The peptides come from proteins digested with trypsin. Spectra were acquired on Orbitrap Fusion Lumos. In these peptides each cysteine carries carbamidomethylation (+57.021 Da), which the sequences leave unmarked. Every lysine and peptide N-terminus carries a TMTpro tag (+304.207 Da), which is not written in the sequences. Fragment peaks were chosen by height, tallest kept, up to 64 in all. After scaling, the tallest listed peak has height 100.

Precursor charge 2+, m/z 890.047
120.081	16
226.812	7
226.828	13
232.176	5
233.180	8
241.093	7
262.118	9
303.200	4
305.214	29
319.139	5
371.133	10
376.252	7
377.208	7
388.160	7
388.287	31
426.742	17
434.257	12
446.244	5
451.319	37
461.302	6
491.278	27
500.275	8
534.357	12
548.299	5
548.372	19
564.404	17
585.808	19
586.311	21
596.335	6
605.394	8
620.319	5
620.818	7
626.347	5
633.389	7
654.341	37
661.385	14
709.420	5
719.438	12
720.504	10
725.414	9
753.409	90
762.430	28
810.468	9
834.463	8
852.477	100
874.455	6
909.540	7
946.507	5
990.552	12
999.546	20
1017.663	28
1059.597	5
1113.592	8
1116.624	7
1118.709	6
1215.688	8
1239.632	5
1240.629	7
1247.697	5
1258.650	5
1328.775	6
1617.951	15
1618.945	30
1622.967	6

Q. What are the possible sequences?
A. EGGLTPSLGVLK
Probability correct: 99%
Next best: none close

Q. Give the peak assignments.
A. y(1) at 451.319 | whole tag at 305.214 | y(7) at 1017.663 | b(5) at 762.430 | b(2) at 491.278 | y(2) at 564.404 | b(4) at 661.385 | b(1) at 434.257 | b(10) at 1215.688 | b(9) at 1116.624 | a(4) at 633.389 | b(11) at 1328.775 | y(8) at 1118.709 | b(8) at 1059.597 | b(7) at 946.507 | b(3) at 548.299

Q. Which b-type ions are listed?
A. b1, b2, b3, b4, b5, b7, b8, b9, b10 and b11.